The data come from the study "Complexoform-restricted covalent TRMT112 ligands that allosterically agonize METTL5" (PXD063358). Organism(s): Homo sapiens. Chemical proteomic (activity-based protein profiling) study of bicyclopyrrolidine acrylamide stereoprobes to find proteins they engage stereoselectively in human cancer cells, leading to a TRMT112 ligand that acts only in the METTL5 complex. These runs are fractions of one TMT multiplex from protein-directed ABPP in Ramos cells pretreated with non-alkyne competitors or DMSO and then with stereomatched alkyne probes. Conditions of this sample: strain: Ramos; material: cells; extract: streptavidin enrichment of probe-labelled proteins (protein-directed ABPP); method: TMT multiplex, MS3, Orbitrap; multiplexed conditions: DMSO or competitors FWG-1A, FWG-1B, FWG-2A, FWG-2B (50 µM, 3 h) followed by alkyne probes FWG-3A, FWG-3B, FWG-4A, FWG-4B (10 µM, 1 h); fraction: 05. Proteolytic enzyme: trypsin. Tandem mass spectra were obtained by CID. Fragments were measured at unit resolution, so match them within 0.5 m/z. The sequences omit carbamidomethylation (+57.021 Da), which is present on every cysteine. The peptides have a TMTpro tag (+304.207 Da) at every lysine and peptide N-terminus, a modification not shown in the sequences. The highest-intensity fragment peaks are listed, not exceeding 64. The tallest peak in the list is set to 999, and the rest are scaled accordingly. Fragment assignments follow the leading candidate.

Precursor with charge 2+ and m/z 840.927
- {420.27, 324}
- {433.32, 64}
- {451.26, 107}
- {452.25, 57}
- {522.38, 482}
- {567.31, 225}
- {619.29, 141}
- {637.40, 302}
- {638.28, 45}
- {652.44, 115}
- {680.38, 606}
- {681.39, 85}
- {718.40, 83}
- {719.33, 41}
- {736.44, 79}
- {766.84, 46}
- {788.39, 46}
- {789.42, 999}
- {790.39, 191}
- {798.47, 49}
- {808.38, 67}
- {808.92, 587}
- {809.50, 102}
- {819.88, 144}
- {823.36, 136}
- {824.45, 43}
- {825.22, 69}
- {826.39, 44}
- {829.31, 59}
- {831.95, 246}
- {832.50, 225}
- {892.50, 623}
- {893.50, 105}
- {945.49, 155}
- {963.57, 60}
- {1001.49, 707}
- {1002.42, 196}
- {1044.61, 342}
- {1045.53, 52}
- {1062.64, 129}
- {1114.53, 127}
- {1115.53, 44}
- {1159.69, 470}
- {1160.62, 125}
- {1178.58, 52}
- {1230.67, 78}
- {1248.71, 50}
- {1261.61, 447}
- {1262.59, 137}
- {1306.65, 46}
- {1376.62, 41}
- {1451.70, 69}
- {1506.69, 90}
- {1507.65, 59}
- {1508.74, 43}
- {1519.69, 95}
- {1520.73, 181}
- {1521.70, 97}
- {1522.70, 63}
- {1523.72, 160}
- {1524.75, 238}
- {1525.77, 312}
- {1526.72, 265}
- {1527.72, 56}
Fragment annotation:
789.42 → y8
1001.49 → y10 +PD
1114.53 → y11 +L
1261.61 → y12 +F
420.27 → b1 +D
567.31 → b2 +F
680.38 → b3 +L
892.50 → b5 +PD
1178.58 → b9
1306.65 → b10 +Q
1506.69 → b12 +AE
652.44 → a3
831.95 → prec-H2O 2+
681.39 → b3 isotope
790.39 → y8 isotope
893.50 → b5 isotope
1002.42 → y10 isotope
1115.53 → y11 isotope
1262.59 → y12 isotope
1507.65 → b12 isotope
Suggested sequence: DFLPDGSAAQAER [confident]
Chemical formula: C66[13C]7H114N18[15N]2O25
Calculated monoisotopic mass: 1679.8440 Da
Intensity explained: 47%
Protein match: tRNA-splicing endonuclease subunit Sen54 (TSEN54, Q7Z6J9)
Position in protein: 42-54
Organism: Homo sapiens